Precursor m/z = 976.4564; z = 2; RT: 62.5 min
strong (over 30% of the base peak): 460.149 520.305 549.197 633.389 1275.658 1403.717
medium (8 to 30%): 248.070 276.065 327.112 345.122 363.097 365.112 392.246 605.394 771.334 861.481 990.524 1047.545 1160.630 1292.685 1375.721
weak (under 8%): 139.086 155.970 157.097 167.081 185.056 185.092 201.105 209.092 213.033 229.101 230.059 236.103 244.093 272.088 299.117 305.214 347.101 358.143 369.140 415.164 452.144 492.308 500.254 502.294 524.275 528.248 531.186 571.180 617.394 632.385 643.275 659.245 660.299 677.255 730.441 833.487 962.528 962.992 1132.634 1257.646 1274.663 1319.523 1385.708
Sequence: (tmtpro)-SQLPMEGLDQPSC(cam)DA
How sure: 99%
Alternative assignments: none close
Elemental formula: C74[13C]7H131N19[15N]2O30S2 | Monoisotopic mass: 1950.8988 Da | Mass error: -0.3 ppm | Backbone bonds with an ion: 12 of 14 | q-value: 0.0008 | Taxon: Mus musculus | Order not fixed by the main ion series: C13-A15
Assignments:
633.389: b3
549.197: y5
1403.717: b10
520.305: b2
1275.658: b9
460.149: internal-PSC(cam)D
990.524: b6
365.112: y3
1047.545: b7
605.394: a3
327.112: internal-PSC(cam)-H2O
861.481: b5
1160.630: b8
276.065: internal-C(cam)D
248.070: internal-SC(cam)
392.246: b1
345.122: internal-PSC(cam)
1375.721: a10
363.097: internal-SC(cam)D
659.245: y6-H2O
531.186: y5-H2O
185.092: internal-PS
452.144: y4
643.275: internal-PMEGLD
358.143: internal-PME
347.101: y3-H2O
502.294: b2-H2O
415.164: internal-PMEG
157.097: internal-PS-CO
1132.634: a8
1319.523: y12
833.487: a5
244.093: internal-DQ
730.441: b4
492.308: a2
962.528: a6
230.059: internal-SC(cam)-H2O
229.101: internal-PM
1385.708: b10-H2O
305.214: tag ion
167.081: internal-PS-H2O
1257.646: b9-H2O
528.248: internal-PMEGL
677.255: y6
201.105: internal-PM-CO

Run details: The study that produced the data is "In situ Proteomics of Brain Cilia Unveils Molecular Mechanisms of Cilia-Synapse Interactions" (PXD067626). The biological source of the sample is Mus musculus. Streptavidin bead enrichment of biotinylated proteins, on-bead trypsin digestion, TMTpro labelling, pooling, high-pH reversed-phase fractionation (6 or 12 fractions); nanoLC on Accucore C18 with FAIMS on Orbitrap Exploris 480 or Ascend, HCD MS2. The sample: extract: streptavidin-enriched biotinylated proteins; fraction: fraction 2. Proteins were cut into peptides with trypsin. Peptides were fragmented with HCD.